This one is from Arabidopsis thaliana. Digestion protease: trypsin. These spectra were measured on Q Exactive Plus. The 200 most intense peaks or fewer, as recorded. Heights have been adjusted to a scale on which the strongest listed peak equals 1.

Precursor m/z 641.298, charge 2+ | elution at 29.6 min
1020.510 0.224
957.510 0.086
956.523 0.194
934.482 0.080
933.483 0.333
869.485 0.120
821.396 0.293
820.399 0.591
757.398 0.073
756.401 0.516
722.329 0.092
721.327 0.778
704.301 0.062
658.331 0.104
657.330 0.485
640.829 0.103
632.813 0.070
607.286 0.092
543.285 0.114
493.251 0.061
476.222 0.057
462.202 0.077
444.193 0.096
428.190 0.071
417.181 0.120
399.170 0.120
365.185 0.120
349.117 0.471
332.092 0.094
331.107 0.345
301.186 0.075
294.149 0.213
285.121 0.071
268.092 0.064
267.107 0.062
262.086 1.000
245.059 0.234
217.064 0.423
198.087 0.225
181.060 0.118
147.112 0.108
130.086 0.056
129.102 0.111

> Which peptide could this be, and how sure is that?
M(ox)NSLVNNQAM(ox)K
Certainty: 99%

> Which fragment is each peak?
129.102 is y1-H2O | 130.086 is y1-NH3 | 147.112 is y1 | 198.087 is b2-CH4SO | 245.059 is b2-NH3 | 262.086 is b2 | 285.121 is b3-CH4SO | 294.149 is y2 | 301.186 is y3-CH4SO | 331.107 is b3-H2O | 332.092 is b3-NH3 | 349.117 is b3 | 365.185 is y3 | 428.190 is int NNQA | 444.193 is b4-H2O | 462.202 is b4 | 476.222 is y4-NH3 | 543.285 is y5-CH4SO | 607.286 is y5 | 657.330 is y6-CH4SO | 658.331 is y6-CH4SO isotope | 704.301 is y6-NH3 | 721.327 is y6 | 722.329 is y6 isotope | 756.401 is y7-CH4SO | 757.398 is y7-CH4SO isotope | 820.399 is y7 | 821.396 is y7 isotope | 869.485 is y8-CH4SO | 933.483 is y8 | 934.482 is y8 isotope | 1020.510 is y9

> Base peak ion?
m/z: 262.086 | Ion: b2 | Description: the first 2 residues (MN), charge 1+